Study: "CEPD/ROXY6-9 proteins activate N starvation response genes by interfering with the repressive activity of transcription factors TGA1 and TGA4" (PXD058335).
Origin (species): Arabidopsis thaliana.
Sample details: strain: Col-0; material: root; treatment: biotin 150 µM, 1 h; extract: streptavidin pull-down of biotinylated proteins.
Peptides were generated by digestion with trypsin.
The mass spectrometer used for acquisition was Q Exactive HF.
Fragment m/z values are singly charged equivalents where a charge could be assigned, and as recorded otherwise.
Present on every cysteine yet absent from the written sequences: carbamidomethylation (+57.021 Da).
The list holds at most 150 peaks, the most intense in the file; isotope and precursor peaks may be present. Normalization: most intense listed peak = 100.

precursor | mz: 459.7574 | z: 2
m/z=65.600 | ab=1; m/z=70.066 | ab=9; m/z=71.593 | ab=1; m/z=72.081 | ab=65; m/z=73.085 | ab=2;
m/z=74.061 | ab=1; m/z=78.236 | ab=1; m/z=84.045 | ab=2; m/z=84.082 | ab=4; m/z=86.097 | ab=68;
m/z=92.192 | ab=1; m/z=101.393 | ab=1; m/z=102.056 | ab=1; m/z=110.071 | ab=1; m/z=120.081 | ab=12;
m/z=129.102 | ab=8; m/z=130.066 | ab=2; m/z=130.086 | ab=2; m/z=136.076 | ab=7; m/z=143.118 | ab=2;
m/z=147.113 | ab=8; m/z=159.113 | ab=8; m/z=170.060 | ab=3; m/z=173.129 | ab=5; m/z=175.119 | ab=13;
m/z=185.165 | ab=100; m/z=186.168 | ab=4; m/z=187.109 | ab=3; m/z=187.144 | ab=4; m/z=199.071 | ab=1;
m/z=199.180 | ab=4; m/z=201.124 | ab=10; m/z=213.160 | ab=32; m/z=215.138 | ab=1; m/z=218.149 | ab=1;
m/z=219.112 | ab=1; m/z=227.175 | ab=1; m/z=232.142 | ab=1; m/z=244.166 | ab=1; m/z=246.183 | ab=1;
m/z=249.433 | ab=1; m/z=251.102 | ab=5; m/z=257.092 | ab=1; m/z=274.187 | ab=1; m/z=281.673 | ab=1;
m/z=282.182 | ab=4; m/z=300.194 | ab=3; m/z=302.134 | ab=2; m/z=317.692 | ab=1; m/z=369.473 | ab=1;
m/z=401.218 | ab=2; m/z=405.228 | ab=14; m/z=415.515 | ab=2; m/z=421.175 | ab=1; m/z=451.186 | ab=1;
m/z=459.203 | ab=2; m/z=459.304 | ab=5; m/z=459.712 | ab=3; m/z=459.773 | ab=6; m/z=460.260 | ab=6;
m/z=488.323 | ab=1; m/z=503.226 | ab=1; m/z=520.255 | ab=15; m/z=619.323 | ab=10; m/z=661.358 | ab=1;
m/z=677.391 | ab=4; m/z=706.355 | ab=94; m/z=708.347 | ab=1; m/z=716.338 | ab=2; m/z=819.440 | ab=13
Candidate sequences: {"VLSVDMVR": "99%"}
PTMs: none
Molecular formula: C39H71N11O12S
Calculated monoisotopic mass: 917.5004 Da
Matched intensity: 78%
Backbone bonds with an ion: 7 of 7
Precursor neutral mass: 917.500 Da
Explained peaks: a2 at 185.165, y6 at 706.355, imm(L/I) at 86.097, imm(V) at 72.081, b2 at 213.160, y4 at 520.255, y3 at 405.228, y7 at 819.440, y1 at 175.119, int. LS at 201.124, y5 at 619.323, int. SV-CO at 159.113, int. LS-CO at 173.129, a2 isotope at 186.168, b3-H2O at 282.182, b3 at 300.194, int. SV at 187.109, y7-H2O++ at 401.218, int. SVD at 302.134, imm(V) isotope at 73.085, y2 at 274.187, y4-NH3 at 503.226